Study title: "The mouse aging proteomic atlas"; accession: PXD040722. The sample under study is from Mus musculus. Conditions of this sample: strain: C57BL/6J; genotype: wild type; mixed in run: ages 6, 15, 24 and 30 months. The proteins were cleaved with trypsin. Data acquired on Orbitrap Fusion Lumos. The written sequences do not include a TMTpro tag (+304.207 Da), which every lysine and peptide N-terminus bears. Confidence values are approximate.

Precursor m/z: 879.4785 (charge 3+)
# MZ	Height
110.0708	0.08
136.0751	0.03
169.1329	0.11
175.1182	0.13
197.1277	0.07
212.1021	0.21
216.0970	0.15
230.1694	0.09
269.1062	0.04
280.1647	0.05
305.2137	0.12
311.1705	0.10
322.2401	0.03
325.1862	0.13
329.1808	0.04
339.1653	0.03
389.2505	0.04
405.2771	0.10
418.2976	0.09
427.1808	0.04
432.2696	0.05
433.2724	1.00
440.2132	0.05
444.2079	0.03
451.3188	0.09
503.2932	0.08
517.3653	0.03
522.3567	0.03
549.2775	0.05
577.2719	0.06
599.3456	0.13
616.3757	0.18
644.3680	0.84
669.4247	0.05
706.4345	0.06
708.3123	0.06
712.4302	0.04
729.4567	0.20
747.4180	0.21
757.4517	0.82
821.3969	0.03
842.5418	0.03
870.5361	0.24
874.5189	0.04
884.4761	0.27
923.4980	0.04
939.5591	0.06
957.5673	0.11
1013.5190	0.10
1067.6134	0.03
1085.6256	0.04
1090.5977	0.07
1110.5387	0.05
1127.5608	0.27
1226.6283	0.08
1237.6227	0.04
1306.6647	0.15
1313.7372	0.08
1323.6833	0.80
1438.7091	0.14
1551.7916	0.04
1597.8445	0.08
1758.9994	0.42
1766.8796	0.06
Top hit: QPNIISQLDPVNEHMLNTIR, 99%
Calculated monoisotopic mass: 2635.4077 Da
Mass error: +2.3 ppm
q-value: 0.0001
Observed mass: 2635.414 Da
Stretches of unproven order: P2-N3, T18-I19
Annotated peaks: 175.12 [y1], 389.25 [y3], 503.29 [y4], 616.38 [y5], 747.42 [y6], 884.48 [y7], 1013.52 [y8], 1127.56 [y9], 1226.63 [y10], 1323.68 [y11], 1438.71 [y12], 1551.79 [y13], 1766.88 [y15], 433.27 [b1], 644.37 [b3], 757.45 [b4], 870.54 [b5], 957.57 [b6], 1085.63 [b7], 1313.74 [b9], 599.35 [y5-NH3], 1110.54 [y9-NH3], 1306.66 [y11-NH3], 939.56 [b6-H2O], 1067.61 [b7-H2O], 405.28 [a1], 729.46 [a4], 842.54 [a5], 169.13 [PV-CO internal], 197.13 [PV internal], 212.10 [PN internal], 216.10 [SQ internal], 269.11 [HM internal], 311.17 [PVN internal], 325.19 [PNI internal], 329.18 [ISQ internal], 440.21 [PVNE internal], 444.21 [SQLD internal], 577.27 [PVNEH internal], 708.31 [PVNEHM internal], 110.07 [immonium H], 305.21 [tag ion]